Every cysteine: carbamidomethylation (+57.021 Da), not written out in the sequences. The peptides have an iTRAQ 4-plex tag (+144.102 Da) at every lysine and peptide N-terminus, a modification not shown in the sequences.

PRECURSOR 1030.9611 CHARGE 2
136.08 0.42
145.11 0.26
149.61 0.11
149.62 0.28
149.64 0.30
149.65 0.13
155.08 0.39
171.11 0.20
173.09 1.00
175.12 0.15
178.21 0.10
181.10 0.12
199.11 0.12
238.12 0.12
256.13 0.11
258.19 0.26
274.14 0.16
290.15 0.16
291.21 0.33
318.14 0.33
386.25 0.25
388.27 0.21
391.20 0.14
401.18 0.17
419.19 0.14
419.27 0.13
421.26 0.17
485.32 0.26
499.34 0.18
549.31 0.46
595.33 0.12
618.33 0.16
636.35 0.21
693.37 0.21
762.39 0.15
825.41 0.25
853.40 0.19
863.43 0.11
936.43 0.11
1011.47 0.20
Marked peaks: 173.09 = y2+ | 274.14 = y3+ | 258.19 = b1+ | 421.26 = b2+ | 549.31 = b3+ | 636.35 = b4+ | 693.37 = b5+ | 853.40 = b6+ | 1011.47 = b8+ | 155.08 = y2-H2O+ | 256.13 = y3-H2O+ | 419.19 = y4-H2O+ | 618.33 = b4-H2O+ | 936.43 = b7-H2O+ | 825.41 = a6+ | 171.11 = internal PT-CO | 181.10 = internal PT-H2O | 199.11 = internal PT | 318.14 = internal PGY | 136.08 = imm. Y | 145.11 = intact tag
Call: LYQSGCTGPTCTPGYTPG (high)
Modified residues: only the fixed ones; Molecular formula: C85[13C]3H133N22[15N]O30S2; Calculated monoisotopic mass: 2059.9101 Da; Mass error: -1.2 ppm; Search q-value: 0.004; Precursor neutral mass: 2059.908 Da; Peptide ends: one end was not made by the enzyme; Residues whose order the peaks leave open: T7-G8, P9-Y15, P17-G18

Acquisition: Species sampled: Mus musculus. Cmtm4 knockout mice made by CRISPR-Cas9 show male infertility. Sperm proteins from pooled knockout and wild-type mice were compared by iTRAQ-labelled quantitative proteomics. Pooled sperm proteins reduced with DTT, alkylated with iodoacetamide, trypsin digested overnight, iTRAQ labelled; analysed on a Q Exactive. Peptides were produced with trypsin as the protease. Instrument of acquisition: Q Exactive.